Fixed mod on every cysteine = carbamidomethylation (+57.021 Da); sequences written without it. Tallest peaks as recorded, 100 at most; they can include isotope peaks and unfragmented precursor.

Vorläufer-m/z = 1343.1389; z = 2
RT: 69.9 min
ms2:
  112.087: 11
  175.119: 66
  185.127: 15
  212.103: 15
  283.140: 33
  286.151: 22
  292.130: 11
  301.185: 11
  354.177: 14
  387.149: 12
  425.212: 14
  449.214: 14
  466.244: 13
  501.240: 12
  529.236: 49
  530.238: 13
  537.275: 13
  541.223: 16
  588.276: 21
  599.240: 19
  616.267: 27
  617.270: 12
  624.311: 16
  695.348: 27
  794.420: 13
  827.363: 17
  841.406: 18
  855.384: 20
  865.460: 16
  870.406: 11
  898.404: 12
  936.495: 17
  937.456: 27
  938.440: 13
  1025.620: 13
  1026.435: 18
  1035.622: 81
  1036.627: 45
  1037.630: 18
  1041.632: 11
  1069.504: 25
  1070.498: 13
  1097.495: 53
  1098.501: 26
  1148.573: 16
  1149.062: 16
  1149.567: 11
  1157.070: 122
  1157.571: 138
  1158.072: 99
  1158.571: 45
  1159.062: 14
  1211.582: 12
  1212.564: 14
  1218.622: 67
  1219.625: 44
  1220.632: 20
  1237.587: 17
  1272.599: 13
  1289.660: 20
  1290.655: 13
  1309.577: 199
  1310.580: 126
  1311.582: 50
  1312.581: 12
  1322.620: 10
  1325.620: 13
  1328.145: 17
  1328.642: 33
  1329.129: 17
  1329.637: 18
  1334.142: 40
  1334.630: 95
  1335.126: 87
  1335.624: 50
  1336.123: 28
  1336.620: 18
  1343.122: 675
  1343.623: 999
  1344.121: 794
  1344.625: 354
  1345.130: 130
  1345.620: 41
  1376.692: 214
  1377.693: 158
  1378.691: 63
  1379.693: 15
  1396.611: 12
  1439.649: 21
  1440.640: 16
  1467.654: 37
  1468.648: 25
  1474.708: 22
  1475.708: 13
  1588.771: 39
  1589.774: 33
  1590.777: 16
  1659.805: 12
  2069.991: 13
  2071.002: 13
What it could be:
* [Acetyl]-SGADRSPNAGAAPDSAPGQAAVASAYQR (99%)
Modifications: acetylation on the N-terminus
Chemical formula: C110H173N37O42
Calculated monoisotopic mass: 2684.2539 Da
Explained intensity: 42%
Source protein: Phenylethanolamine N-methyltransferase (PNMT, P11086)
Measured neutral mass: 2684.263 Da
Explained peaks: {"112.087": "R-NH3 immonium", "175.119": "y1", "212.103": "internal PN", "283.140": "internal PNA", "286.151": "y2-NH3", "292.130": "internal YQ", "354.177": "internal APGQ", "425.212": "internal PGQAA", "449.214": "y3-NH3", "466.244": "y3", "501.240": "a5", "529.236": "b5", "530.238": "b5 13C", "537.275": "y4", "588.276": "a6", "599.240": "b6-NH3", "616.267": "b6", "617.270": "b6 13C", "624.311": "y5", "695.348": "y6", "794.420": "y7", "827.363": "b8", "865.460": "y8", "870.406": "a9", "898.404": "b9", "936.495": "y9", "1069.504": "a12", "1070.498": "a12 13C", "1097.495": "b12", "1098.501": "b12 13C", "1157.070": "y24^2", "1157.571": "y24^2 13C", "1158.072": "y24^2 13C2", "1158.571": "y24^2 13C3", "1218.622": "y12", "1219.625": "y12 13C", "1220.632": "y12 13C2", "1289.660": "y13", "1290.655": "y13 13C", "1309.577": "b14", "1310.580": "b14 13C", "1311.582": "b14 13C2", "1312.581": "b14 13C3", "1334.142": "p-H2O^2", "1334.630": "p-NH3^2", "1335.126": "p-NH3^2 13C", "1335.624": "p-NH3^2 13C2", "1336.123": "p-NH3^2 13C3", "1376.692": "y14", "1377.693": "y14 13C", "1378.691": "y14 13C2", "1379.693": "y14 13C3", "1396.611": "b15", "1439.649": "a16", "1467.654": "b16", "1468.648": "b16 13C", "1474.708": "y15-NH3", "1475.708": "y15-NH3 13C", "1588.771": "y16", "1589.774": "y16 13C", "1590.777": "y16 13C2", "1659.805": "y17", "2069.991": "y22", "2071.002": "y22 13C"}

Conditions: Organism(s): Homo sapiens. Recorded for this sample: material: breast tumour tissue (FFPE) spiked with super-SILAC mix. Enzyme used for proteolysis: trypsin. Acquired with HCD fragmentation.